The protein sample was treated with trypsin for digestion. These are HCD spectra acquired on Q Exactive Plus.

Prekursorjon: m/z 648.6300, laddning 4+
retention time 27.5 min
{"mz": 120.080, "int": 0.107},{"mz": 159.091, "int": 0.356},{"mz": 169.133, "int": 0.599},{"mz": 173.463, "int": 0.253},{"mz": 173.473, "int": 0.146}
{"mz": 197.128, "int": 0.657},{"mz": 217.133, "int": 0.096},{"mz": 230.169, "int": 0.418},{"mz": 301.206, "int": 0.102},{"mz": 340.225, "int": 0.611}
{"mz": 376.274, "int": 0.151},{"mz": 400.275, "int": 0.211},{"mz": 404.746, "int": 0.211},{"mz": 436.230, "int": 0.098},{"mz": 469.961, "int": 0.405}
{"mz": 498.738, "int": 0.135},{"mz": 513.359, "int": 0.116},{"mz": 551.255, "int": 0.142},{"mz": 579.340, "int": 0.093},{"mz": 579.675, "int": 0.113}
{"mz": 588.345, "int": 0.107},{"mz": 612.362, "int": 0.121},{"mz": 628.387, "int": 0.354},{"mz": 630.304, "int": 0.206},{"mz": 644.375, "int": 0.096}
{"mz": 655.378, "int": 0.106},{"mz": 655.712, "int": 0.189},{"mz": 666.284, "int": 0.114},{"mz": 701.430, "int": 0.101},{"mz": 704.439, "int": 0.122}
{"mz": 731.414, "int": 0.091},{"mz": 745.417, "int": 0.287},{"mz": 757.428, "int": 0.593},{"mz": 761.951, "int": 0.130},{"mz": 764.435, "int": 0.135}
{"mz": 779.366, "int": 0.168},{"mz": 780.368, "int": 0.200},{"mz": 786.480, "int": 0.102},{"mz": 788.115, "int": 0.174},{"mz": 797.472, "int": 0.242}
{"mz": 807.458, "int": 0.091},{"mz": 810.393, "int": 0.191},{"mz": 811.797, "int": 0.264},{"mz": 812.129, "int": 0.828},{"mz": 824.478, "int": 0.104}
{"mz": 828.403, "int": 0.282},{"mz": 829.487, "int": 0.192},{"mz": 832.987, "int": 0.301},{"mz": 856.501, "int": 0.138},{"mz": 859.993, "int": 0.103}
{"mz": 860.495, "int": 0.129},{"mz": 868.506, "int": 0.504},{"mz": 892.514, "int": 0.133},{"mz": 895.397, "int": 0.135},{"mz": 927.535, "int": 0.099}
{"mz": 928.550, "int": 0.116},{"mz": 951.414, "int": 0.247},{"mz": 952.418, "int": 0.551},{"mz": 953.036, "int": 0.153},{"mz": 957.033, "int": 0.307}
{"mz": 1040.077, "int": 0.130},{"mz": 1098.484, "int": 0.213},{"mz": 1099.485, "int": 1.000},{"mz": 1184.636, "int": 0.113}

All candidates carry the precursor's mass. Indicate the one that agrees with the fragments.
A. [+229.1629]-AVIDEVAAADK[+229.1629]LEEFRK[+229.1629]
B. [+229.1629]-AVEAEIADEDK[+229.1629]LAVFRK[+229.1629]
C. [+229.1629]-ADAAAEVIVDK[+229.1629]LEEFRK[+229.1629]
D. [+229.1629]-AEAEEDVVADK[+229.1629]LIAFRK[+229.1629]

Candidate A.

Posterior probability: 99%
Assigned peaks: 376.274 is y1; 340.225 is y3²⁺; 404.746 is y4²⁺; 704.439 is y7²⁺; 469.961 is y7³⁺; 761.951 is y8²⁺; 797.472 is y9²⁺; 832.987 is y10²⁺; 868.506 is y11²⁺; 579.340 is y11³⁺; 612.362 is y12³⁺; 655.378 is y13³⁺; 1040.077 is y14²⁺; 731.414 is y15³⁺; 764.435 is y16³⁺; 301.206 is b1; 400.275 is b2; 513.359 is b3; 628.387 is b4; 757.428 is b5; 856.501 is b6; 927.535 is b7; 1184.636 is b10; 892.514 is b13²⁺; 957.033 is b14²⁺; 824.478 is y10-NH3²⁺; 859.993 is y11-NH3²⁺; 644.375 is precursor-NH3⁴⁺; 120.080 is imm. F; 230.169 is intact tag; 579.675 is y11³⁺ 13C; 655.712 is y13³⁺ 13C; 860.495 is y11-NH3²⁺ 13C